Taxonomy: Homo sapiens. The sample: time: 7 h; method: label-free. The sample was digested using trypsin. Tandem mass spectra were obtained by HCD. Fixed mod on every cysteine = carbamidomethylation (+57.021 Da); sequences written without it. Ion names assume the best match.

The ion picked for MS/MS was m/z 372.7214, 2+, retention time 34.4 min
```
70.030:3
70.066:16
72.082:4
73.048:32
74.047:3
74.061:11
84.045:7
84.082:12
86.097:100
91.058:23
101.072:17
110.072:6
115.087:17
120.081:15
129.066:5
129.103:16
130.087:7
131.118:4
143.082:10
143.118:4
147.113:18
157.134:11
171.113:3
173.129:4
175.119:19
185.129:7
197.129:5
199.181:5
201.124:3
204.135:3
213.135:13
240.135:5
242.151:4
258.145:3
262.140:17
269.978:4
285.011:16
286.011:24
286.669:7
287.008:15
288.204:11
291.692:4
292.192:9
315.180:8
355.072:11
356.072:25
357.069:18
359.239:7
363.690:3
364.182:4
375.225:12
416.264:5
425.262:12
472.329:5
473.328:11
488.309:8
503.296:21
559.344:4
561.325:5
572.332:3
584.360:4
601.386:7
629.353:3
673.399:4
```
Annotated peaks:
m/z 175.119: y(1)
m/z 288.204: y(2)
m/z 416.264: y(3)
m/z 503.296: y(4)
m/z 673.399: y(6)
m/z 185.129: b(2)
m/z 242.151: b(3)
m/z 157.134: a(2)
m/z 240.135: internal IGS-H2O
m/z 258.145: internal IGS
m/z 84.045: immonium Q-NH3
m/z 86.097: immonium L/I
m/z 101.072: immonium Q
Suggested sequence: AIGSQIR, possible; AGLSLQR, unlikely
More than one sequence is compatible with the scan.